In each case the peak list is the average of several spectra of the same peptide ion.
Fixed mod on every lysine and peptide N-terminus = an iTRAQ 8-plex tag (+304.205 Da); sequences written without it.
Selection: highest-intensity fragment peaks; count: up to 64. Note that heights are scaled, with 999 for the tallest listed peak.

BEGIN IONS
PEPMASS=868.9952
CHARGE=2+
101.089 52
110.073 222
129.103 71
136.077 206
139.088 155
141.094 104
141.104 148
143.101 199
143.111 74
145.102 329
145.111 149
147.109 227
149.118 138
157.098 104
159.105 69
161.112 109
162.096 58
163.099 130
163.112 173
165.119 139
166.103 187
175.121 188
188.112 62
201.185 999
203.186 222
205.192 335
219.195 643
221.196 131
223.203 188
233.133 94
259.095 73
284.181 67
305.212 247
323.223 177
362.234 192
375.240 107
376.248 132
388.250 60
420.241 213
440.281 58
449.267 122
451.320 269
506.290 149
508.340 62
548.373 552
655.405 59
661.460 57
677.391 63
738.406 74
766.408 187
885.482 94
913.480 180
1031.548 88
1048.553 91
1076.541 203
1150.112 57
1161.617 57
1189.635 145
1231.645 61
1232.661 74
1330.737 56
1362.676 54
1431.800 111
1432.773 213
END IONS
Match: GSGPYFYLPK
Probability: 99%
Modified residues: only the fixed ones
Molecular formula: C70[13C]14H125N17[15N]2O20
Calculated monoisotopic mass: 1735.9759 Da
Explained intensity: 27%
Bond coverage: 8 of 9
Protein: Malate synthase A (aceB, P08997)
Species: Escherichia coli
Residues the ladder does not order: P4-Y5
Assigned peaks: 548.373 [y2], 451.320 [y1], 305.212 [whole tag], 136.077 [imm. Y], 1076.541 [b7], 362.234 [b1], 766.408 [b5], 913.480 [b6], 506.290 [b3], 1189.635 [b8], 449.267 [b2], 885.482 [a6], 1048.553 [a7], 738.406 [a5], 661.460 [y3], 1161.617 [a8]

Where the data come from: The analysed material came from Escherichia coli. Peptides were fragmented with HCD.